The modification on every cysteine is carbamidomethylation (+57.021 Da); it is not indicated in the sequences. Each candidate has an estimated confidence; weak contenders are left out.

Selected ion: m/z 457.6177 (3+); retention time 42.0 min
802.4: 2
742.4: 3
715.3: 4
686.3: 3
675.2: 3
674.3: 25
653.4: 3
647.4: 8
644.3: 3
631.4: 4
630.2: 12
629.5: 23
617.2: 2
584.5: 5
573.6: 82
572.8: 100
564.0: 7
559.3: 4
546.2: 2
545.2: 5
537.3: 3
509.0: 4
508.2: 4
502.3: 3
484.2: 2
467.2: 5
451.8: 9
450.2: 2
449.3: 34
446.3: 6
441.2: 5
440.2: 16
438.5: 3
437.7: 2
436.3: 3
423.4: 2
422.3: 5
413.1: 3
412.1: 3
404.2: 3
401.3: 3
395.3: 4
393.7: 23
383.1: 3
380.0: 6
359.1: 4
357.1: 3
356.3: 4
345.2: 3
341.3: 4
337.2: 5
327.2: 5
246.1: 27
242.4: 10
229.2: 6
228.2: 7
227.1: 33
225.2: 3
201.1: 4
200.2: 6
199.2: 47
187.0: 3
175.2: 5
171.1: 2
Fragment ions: y1 at 175.2, a2 at 199.2, b2 at 227.1, b3 at 356.3, y7(2+) at 393.7, b4-17 at 440.2, b4-17 isotope at 441.2, y4 at 446.3, prec-18(3+) at 451.8, y11(2+) at 572.8, y12(2+) at 629.5
Best candidate: LLETAGIKVSALR (confident)
Mass error: +1.4 ppm | From protein: Collagen alpha-1(VII) chain (Col7a1, Q63870) | Protein positions: 1939-1951 | Observed mass: 1369.831 Da

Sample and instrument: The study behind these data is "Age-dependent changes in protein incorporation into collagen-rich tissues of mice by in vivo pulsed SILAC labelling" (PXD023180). organism=Mus musculus. Sample conditions: treatment: pulsed SILAC heavy lysine diet. Peptides were generated by digestion with trypsin. Acquired with CID fragmentation. Fragment tolerance: 0.5 m/z.